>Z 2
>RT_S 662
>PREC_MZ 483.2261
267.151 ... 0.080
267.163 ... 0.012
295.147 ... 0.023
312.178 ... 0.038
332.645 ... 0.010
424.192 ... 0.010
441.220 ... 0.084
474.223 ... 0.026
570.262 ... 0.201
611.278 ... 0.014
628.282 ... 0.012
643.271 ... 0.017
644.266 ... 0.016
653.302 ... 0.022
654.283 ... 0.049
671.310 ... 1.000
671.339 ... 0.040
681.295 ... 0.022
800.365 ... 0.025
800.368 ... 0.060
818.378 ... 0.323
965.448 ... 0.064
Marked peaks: 312.178 is y2+, 441.220 is y3+, 570.262 is y4+, 671.310 is y5+, 818.378 is y6+, 295.147 is b2+, 654.283 is b5+, 424.192 is y3-NH3+, 653.302 is y5-H2O+, 800.368 is y6-H2O+, 267.151 is a2+, 474.223 is precursor-H2O++, 965.448 is precursor+
Match: FFTEEHR
Probability correct: 0.99
Mods: none
Formula: C44H60N12O13
Monoisotopic mass: 964.4403 Da
Precursor error: -2.7 ppm
Matched intensity: 92%
Precursor neutral mass: 964.438 Da
Order taken from the database: H6-R7

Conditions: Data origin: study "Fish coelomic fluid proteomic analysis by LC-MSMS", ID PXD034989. Whole fluids stacked on NuPAGE gel and in-gel trypsin digested; HPLC fractions digested in solution. nanoLC on Aurora C18 column with 120 min (fluids) or 40 min (fractions) gradient, timsTOF Pro PASEF DDA. Peptides were produced with trypsin as the protease. Data were collected on timsTOF Pro.